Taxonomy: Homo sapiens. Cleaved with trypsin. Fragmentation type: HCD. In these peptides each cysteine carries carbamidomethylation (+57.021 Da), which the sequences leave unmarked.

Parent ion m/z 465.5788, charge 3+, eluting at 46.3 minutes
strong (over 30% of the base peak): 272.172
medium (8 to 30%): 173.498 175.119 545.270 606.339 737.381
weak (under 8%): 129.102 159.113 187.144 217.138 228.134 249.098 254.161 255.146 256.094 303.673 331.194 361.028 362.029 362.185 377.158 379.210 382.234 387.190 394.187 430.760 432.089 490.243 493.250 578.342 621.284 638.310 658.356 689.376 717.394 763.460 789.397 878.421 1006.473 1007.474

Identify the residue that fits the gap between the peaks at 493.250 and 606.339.
The gap comes to 113.089. The residue that fits is leucine or isoleucine (L/I), residue mass 113.084.

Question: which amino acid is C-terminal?
The residue is arginine (R).

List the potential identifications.
VQQHLMIGTDPR
Certainty: very strong, 99%

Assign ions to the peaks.
y(1)	175.119
b(2)	228.134
y(2)-H2O	254.161
y(2)-NH3	255.146
y(2)	272.172
b(5)++	303.673
internal QHL	379.210
internal IGTD	387.190
internal QQH	394.187
b(4)	493.250
y(5)	545.270
a(5)	578.342
b(5)	606.339
y(6)	658.356
b(6)	737.381
y(7)	789.397

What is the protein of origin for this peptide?
NAD-dependent protein deacetylase sirtuin-1 (SIRT1, Q96EB6), residues 188 to 199.

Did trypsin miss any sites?
Count: 0.